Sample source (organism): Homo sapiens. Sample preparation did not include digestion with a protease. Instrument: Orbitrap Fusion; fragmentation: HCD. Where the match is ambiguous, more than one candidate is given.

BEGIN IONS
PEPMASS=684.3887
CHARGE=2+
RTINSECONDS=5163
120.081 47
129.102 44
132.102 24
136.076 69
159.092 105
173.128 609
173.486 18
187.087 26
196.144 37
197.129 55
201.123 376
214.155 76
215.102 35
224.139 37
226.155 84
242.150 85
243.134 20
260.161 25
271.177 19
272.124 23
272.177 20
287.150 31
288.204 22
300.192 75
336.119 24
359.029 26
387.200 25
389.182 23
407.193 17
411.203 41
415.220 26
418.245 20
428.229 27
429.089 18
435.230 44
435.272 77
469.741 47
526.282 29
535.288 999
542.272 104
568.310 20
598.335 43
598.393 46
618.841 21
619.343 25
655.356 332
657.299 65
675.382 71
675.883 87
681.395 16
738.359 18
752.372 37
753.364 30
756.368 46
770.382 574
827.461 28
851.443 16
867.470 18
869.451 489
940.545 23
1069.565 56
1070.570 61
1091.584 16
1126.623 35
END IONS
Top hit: QLWLDNPKIQL
How sure: 0.98
Next best: none in contention
Elemental formula: C64H102N16O17; Theoretical neutral mass: 1366.7609 Da; Precursor mass error: +1.4 ppm; Intensity explained: 25%; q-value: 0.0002; From protein: Lysine-specific histone demethylase 1A (KDM1A, O60341); Protein positions: 219-229; Organism: Homo sapiens; Neutral mass: 1366.763 Da
Peaks accounted for: 132.10 (y1), 159.09 (imm W), 214.16 (a2), 224.14 (b2-H2O), 242.15 (b2), 243.13 (y2-NH3), 260.16 (y2), 411.20 (b3-NH3), 428.23 (b3), 598.39 (y5), 618.84 (b10^2), 619.34 (b10^2 iso1), 675.38 (precursor-H2O^2), 675.88 (precursor-H2O^2 iso1), 752.37 (b6-H2O), 753.36 (b6-NH3), 770.38 (b6), 827.46 (y7), 940.55 (y8), 1091.58 (b9-NH3), 1126.62 (y9)